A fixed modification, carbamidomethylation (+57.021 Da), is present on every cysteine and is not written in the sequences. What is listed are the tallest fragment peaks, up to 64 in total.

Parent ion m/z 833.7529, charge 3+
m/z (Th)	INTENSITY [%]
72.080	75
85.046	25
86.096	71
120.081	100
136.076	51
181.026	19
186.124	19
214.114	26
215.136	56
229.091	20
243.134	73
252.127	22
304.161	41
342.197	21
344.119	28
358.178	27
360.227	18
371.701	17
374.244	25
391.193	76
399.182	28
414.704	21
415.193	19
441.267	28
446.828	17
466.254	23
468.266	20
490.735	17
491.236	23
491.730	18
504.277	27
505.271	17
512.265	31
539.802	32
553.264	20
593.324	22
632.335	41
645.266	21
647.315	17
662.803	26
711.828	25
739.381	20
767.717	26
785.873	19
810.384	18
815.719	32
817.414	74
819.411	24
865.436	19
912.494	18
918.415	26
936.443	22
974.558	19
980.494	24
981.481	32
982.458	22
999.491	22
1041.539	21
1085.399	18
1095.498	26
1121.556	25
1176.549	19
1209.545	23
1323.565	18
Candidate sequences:
  LEVSTVSTLFVNNDYGQQLSER (90%)
Mods: none | Chemical formula: C108H171N29O39 | Calculated mass: 2498.2289 Da | Mass error: +3.2 ppm | Explained intensity: 51% | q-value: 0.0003 | Neutral mass: 2498.237 Da
Peak assignments:
304.16	y2
391.19	y3
504.28	y4
632.34	y5
980.49	y8
490.74	y8(2+)
1095.50	y9
1209.55	y10
711.83	y12(2+)
243.13	b2
342.20	b3
817.41	b8
371.70	y6-18(2+)
512.27	b5-18
912.49	b9-18
215.14	a2
229.09	int(NN)
344.12	int(NND)
360.23	int(LFV)
72.08	V immonium
86.10	L/I immonium
120.08	F immonium
136.08	Y immonium

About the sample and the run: The biological material was derived from Haloferax mediterranei ATCC 33500. Sample conditions: strain: R-4 (ATCC 33500); material: membrane fraction (detergent micelles); genotype: wild type; treatment: anaerobic with 50 mM nitrate (denitrifying); time: 6 days anaerobic incubation; medium: 20% salt water with 0.5% yeast extract; extract: Triton X-100 solubilised membrane proteins; method: reversed-phase peptide LC, positive ESI QTOF, Auto MS/MS. Digestion enzyme: trypsin. The method of fragmentation was CID.